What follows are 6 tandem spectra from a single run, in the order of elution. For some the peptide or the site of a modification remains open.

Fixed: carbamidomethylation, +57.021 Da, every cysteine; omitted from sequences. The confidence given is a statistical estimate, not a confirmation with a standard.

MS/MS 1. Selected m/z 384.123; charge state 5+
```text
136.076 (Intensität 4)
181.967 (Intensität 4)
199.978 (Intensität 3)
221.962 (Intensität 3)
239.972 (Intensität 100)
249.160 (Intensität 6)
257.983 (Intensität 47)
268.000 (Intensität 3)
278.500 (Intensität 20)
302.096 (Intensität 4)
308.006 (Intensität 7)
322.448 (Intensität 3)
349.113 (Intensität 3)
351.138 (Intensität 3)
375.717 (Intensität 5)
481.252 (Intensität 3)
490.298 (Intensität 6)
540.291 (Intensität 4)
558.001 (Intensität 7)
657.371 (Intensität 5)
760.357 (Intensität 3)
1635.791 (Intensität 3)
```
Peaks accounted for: no assignments
Proposed peptide: not identified

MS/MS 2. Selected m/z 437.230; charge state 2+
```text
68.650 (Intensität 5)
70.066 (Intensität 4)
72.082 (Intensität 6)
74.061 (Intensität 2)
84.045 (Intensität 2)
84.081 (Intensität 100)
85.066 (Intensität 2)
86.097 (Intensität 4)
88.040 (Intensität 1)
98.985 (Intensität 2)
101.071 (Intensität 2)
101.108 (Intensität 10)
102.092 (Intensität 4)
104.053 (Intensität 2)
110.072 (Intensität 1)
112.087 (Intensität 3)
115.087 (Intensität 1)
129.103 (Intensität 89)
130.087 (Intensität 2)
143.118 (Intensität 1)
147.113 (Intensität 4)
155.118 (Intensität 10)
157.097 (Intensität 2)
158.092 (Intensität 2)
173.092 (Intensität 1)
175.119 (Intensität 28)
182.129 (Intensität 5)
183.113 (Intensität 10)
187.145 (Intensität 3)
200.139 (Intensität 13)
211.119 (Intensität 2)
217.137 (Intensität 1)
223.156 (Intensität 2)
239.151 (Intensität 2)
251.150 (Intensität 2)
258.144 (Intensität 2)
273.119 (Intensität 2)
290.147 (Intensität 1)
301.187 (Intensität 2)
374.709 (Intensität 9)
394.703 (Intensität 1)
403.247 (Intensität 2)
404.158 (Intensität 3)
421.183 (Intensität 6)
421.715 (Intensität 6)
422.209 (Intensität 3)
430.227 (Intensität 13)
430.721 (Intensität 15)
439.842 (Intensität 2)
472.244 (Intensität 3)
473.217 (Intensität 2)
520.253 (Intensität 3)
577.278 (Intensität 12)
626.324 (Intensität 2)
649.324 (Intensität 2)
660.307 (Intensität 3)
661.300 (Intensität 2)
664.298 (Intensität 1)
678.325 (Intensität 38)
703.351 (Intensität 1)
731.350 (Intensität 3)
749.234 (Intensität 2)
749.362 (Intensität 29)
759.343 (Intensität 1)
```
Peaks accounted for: no assignments
Proposed peptide: none found

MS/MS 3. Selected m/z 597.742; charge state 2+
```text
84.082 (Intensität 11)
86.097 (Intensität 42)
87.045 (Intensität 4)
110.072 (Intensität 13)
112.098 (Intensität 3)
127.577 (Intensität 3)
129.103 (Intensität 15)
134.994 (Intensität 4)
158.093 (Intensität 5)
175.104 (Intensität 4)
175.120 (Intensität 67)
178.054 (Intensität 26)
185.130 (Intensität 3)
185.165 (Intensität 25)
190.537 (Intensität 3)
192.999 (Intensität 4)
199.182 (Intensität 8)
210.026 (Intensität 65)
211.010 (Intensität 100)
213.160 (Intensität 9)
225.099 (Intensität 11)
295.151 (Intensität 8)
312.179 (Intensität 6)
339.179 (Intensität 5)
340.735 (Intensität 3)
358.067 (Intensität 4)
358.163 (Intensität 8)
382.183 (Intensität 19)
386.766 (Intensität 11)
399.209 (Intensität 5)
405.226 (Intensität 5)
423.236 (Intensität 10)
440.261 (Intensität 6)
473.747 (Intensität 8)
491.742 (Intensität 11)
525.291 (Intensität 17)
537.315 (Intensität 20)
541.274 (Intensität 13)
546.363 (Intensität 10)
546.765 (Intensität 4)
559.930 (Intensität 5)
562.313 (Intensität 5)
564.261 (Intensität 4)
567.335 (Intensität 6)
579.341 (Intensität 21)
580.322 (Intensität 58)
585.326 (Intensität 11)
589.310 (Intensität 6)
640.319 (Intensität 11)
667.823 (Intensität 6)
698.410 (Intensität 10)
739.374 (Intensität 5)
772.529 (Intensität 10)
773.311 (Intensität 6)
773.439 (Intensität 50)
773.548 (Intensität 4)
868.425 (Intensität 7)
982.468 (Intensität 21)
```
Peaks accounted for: no assignments
Proposed peptide: not identified

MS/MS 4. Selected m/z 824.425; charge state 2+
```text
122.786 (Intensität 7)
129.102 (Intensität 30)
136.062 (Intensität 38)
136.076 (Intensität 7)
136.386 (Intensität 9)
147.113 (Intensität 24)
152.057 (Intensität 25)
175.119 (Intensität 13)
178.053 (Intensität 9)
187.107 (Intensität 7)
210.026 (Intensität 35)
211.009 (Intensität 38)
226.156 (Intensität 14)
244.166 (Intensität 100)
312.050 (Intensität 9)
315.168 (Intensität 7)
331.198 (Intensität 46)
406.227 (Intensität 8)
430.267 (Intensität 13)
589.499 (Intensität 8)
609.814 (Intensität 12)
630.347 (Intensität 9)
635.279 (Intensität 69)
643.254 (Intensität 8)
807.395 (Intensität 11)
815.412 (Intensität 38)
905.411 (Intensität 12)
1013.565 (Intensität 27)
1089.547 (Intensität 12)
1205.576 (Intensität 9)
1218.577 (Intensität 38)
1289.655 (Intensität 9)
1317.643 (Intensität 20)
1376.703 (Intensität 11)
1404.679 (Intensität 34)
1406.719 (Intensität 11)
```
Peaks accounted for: no assignments
Proposed peptide: no reliable match

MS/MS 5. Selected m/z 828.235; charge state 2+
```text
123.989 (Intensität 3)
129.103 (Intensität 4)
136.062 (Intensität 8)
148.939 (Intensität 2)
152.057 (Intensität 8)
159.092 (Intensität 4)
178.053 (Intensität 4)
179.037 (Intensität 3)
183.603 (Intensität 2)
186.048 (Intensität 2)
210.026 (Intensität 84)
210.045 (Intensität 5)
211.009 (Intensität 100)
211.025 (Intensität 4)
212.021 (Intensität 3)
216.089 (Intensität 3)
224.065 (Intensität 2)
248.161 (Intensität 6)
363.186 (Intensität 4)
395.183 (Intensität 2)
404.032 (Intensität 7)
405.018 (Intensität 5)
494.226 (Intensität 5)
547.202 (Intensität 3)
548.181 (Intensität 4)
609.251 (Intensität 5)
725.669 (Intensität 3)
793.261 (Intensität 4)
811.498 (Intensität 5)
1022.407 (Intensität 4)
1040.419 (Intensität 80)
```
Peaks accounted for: no assignments
Proposed peptide: unassigned

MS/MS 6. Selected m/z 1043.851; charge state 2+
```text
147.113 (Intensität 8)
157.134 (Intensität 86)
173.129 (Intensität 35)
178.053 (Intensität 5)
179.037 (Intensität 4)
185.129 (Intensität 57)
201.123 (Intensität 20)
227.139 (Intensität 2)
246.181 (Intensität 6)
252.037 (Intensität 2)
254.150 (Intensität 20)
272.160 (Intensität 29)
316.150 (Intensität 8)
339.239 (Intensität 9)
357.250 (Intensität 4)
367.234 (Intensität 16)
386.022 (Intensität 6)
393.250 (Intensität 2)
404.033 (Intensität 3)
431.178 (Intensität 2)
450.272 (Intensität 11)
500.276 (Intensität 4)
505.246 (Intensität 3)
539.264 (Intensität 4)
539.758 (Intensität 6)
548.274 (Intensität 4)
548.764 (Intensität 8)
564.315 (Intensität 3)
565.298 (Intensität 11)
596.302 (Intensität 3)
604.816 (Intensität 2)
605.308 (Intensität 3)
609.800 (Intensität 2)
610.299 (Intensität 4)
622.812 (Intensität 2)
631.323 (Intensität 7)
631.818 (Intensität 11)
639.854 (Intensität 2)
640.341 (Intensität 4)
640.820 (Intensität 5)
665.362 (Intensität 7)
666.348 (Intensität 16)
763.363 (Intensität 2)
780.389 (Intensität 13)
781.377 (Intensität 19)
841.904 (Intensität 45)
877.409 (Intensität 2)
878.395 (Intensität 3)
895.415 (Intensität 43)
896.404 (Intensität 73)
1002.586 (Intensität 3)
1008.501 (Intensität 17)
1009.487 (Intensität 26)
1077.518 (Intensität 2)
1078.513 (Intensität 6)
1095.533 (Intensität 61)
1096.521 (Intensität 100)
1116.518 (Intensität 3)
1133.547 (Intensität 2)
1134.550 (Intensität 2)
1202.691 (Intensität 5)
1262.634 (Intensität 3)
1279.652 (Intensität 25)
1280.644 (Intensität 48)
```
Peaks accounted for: no assignments
Proposed peptide: none found

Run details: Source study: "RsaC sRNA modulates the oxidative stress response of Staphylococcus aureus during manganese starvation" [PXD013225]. The biological source of the sample is Staphylococcus aureus. Cytoplasmic protein extracts from cells grown 6 h, trypsin digestion, label-free spectral count nanoLC-MS/MS (TripleTOF 5600 or Q Exactive), in triplicate. Sample conditions: material: cytoplasmic proteins; method: label-free nanoLC-MS/MS. The proteins were cleaved with trypsin.